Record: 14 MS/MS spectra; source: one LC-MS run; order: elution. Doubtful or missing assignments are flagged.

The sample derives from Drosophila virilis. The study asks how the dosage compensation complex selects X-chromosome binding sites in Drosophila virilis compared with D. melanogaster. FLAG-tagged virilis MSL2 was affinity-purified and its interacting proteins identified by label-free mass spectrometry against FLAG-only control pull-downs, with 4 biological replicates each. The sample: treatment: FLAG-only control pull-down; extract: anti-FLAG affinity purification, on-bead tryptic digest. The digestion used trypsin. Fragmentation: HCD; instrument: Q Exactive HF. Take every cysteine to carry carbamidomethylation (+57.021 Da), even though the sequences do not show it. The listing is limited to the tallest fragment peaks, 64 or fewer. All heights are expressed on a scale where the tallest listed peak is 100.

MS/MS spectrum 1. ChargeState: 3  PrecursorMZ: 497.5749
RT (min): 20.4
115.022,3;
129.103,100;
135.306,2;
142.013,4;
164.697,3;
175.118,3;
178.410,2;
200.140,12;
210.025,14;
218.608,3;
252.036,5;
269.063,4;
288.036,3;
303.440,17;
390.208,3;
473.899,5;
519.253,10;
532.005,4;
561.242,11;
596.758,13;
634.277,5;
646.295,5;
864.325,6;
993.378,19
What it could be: {"AKVAKEDDDEQSR": 0.99}
Explained peaks: 175.118 (y1 +R), 390.208 (y3 +QS), 519.253 (y4 +E), 634.277 (y5 +D), 864.325 (y7 +DD), 993.378 (y8 +E), 561.242 (y9 2+ +K), 596.758 (y10 2+ +A), 646.295 (y11 2+ +V), 473.899 (y12 3+ +K), 200.140 (b2 +AK)

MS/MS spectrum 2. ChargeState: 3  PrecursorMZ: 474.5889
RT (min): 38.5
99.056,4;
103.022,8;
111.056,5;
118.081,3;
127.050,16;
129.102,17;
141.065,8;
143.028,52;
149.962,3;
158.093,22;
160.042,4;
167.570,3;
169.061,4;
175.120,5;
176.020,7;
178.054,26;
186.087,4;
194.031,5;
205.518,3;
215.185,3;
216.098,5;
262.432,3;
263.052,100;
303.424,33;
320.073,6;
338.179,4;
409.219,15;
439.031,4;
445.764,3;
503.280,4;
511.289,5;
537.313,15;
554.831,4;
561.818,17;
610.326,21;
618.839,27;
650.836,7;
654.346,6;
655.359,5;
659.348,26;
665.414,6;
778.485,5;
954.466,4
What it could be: {"NANTNEIKKAYR": 0.99}
Explained peaks: 175.120 (y1 +R), 338.179 (y2 +Y), 409.219 (y3 +A), 537.313 (y4 +K), 665.414 (y5 +K), 778.485 (y6 +I), 511.289 (y8 2+ +NE), 561.818 (y9 2+ +T), 618.839 (y10 2+ +N), 654.346 (y11 2+ +A), 186.087 (b2 +NA), 445.764 (y7-NH3 2+), 610.326 (y10-NH3 2+), 169.061 (b2-NH3), 158.093 (a2)

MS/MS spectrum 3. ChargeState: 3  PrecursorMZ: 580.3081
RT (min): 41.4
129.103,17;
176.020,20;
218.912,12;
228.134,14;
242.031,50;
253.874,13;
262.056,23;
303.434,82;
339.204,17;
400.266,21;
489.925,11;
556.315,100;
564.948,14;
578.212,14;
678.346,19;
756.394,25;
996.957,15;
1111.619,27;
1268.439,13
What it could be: {"LNGVDEPAAESKQPKR": 0.90}
Explained peaks: 400.266 (y3 +PKR), 1111.619 (y10), 556.315 (y10 2+), 678.346 (y12 2+ +DE), 756.394 (y14 2+ +GV), 228.134 (b2 +LN)

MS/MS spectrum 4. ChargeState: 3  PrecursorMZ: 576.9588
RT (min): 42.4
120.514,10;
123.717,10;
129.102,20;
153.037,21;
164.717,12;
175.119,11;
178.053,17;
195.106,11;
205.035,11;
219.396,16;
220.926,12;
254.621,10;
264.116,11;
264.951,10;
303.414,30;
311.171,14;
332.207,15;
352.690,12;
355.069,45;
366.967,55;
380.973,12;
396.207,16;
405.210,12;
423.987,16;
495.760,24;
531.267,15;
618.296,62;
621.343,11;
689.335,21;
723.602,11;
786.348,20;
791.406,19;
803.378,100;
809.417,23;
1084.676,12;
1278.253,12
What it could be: {"HVLSTTTSVNASNNQR": 0.90}
Explained peaks: 175.119 (y1 +R), 531.267 (y4 +NNQ), 618.296 (y5 +S), 689.335 (y6 +A), 803.378 (y7 +N), 786.348 (y7-NH3), 332.207 (b3-H2O), 621.343 (b6-H2O), 311.171 (b6-H2O 2+), 809.417 (b8-H2O), 405.210 (b8-H2O 2+)

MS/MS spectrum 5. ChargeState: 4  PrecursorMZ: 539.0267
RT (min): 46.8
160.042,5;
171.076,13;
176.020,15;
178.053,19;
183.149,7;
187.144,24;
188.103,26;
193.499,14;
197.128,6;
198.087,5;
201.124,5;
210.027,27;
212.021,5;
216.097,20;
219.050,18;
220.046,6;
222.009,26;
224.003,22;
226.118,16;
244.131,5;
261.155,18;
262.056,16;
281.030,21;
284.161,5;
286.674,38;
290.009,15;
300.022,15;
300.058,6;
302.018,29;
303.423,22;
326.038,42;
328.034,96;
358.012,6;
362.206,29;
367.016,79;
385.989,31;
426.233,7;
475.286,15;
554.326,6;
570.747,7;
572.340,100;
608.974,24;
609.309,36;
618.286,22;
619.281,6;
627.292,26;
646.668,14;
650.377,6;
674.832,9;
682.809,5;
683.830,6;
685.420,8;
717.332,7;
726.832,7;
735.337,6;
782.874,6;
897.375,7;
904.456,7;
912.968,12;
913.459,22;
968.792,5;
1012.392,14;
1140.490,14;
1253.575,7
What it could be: {"NTISEERHEEDKLPLTNK": 0.90}
Explained peaks: 261.155 (y2 +NK), 362.206 (y3 +T), 475.286 (y4 +L), 572.340 (y5 +P), 286.674 (y5 2+), 685.420 (y6 +L), 608.974 (y15 3+), 646.668 (y16 3+ +I), 216.097 (b2 +NT), 244.131 (y2-NH3), 554.326 (y5-H2O), 198.087 (b2-H2O), 188.103 (a2), 426.233 (internal-PLTN), 609.309 (y15 3+ 13C)

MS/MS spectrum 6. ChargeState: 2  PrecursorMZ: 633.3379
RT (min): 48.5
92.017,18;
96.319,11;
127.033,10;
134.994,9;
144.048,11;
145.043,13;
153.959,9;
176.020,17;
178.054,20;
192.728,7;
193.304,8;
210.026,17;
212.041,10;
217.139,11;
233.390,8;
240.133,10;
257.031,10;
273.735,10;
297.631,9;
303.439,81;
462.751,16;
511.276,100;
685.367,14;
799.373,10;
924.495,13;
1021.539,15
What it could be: {"MLPPAAPGSTAPR": 0.80}
Explained peaks: 685.367 (y7), 924.495 (y10 +PAA), 462.751 (y10 2+), 1021.539 (y11 +P), 511.276 (y11 2+), 217.139 (a2), 240.133 (internal-PAA)

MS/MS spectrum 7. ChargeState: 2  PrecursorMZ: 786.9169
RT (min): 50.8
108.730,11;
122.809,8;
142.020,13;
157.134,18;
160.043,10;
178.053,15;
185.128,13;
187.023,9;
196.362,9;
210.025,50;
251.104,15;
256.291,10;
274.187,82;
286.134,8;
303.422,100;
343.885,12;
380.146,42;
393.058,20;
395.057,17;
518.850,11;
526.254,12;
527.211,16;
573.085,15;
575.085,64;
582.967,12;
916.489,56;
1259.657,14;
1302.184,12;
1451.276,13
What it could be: {"ALETEIAQKEADVR": 0.80}
Explained peaks: 274.187 (y2 +VR), 916.489 (y8), 1259.657 (y11 +TEI), 185.128 (b2 +AL), 526.254 (b5-H2O), 157.134 (a2)

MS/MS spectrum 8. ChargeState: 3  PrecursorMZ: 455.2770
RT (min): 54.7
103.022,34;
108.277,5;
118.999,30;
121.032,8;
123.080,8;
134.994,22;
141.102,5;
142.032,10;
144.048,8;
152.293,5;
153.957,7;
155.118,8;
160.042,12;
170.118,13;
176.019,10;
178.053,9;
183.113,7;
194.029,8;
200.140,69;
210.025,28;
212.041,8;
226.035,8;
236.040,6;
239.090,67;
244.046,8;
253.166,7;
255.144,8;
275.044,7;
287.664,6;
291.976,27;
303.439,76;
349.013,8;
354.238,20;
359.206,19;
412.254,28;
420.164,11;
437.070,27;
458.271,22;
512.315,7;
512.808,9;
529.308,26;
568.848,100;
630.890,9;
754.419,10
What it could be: {"NIIRLPQAVSPR": 0.99}
Explained peaks: 359.206 (y3 +SPR), 458.271 (y4 +V), 529.308 (y5 +A), 754.419 (y7 +PQ), 568.848 (y10 2+ +IRL), 255.144 (y2-NH3), 200.140 (a2)

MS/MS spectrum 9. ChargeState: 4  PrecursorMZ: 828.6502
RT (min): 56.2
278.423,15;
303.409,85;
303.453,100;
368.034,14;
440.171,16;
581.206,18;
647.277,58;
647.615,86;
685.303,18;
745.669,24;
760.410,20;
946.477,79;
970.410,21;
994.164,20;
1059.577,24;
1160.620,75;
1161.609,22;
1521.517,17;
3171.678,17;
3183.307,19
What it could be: {"NMSVHCSPAFRDVEHGDIVTIGECRPLSK": 0.60}
Explained peaks: 760.410 (y6), 946.477 (y8 +GE), 1059.577 (y9 +I), 1160.620 (y10 +T), 970.410 (b17 2+), 647.277 (b17 3+), 647.615 (b17 3+ 13C)

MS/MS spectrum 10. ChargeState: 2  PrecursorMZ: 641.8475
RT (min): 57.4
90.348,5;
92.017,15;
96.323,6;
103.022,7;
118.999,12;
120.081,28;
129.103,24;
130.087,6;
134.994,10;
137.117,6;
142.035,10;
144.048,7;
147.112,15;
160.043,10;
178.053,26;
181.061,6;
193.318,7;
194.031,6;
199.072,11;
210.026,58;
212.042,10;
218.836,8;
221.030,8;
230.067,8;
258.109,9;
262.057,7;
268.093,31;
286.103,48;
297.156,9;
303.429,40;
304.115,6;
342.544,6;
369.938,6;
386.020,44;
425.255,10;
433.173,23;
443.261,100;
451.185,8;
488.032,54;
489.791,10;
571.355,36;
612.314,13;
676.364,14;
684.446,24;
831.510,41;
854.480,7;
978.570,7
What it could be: unknown

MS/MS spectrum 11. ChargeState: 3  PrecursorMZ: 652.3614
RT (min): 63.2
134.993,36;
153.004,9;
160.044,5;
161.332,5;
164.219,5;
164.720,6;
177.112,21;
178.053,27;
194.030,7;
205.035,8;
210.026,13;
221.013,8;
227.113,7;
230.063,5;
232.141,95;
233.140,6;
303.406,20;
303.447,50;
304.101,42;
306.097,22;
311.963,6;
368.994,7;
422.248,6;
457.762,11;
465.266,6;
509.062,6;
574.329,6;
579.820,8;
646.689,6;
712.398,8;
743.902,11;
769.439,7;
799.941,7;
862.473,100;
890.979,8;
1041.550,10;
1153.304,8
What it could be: {"[+42.0106]-ASRIELLSEQGLRLDGR": 0.75}
Explained peaks: 232.141 (y2 +GR), 457.762 (y8 2+), 799.941 (y14 2+), 712.398 (b6), 1041.550 (b9 +LSE), 862.473 (b15 2+), 890.979 (b16 2+ +G), 769.439 (y7-NH3), 646.689 (precursor-NH3 3+)

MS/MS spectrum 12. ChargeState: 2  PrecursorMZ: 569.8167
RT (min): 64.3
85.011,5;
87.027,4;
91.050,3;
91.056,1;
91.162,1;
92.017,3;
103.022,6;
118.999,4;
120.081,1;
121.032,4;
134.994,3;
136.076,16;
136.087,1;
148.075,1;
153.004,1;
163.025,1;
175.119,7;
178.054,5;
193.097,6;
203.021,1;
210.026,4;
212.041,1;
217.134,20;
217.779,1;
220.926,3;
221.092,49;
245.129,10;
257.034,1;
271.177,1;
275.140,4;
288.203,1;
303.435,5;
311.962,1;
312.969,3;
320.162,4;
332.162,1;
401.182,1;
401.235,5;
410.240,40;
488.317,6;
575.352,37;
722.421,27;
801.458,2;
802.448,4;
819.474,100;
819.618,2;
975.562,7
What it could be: {"YGVPFSSILR": 0.99}
Explained peaks: 175.119 (y1 +R), 288.203 (y2 +L), 488.317 (y4 +SI), 575.352 (y5 +S), 722.421 (y6 +F), 819.474 (y7 +P), 410.240 (y7 2+), 975.562 (y9 +GV), 221.092 (b2 +YG), 320.162 (b3 +V), 271.177 (y2-NH3), 801.458 (y7-H2O), 802.448 (y7-NH3), 401.235 (y7-H2O 2+), 193.097 (a2), 217.134 (internal-PF-CO), 245.129 (internal-PF), 332.162 (internal-PFS), 120.081 (imm F), 136.076 (imm Y)

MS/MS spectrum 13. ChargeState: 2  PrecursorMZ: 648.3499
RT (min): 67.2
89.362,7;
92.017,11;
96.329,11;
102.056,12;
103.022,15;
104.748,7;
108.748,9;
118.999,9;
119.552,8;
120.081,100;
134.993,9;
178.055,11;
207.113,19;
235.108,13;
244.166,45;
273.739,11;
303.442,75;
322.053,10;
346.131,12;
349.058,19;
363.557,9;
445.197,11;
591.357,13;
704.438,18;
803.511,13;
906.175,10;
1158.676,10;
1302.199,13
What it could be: {"FSEEVLSFLPK": 0.90}
Explained peaks: 244.166 (y2 +PK), 591.357 (y5 +SFL), 704.438 (y6 +L), 803.511 (y7 +V), 235.108 (b2 +FS), 207.113 (a2), 445.197 (internal-SEEV), 102.056 (imm E), 120.081 (imm F)

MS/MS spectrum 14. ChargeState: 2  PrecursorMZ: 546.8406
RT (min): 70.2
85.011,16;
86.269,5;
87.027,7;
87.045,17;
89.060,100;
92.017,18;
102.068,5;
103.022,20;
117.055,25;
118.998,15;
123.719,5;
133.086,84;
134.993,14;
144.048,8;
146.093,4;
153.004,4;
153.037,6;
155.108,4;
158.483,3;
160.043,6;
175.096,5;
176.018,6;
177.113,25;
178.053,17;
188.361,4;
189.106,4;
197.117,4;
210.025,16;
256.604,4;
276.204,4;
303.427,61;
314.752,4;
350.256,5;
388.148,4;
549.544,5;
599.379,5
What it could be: no confident match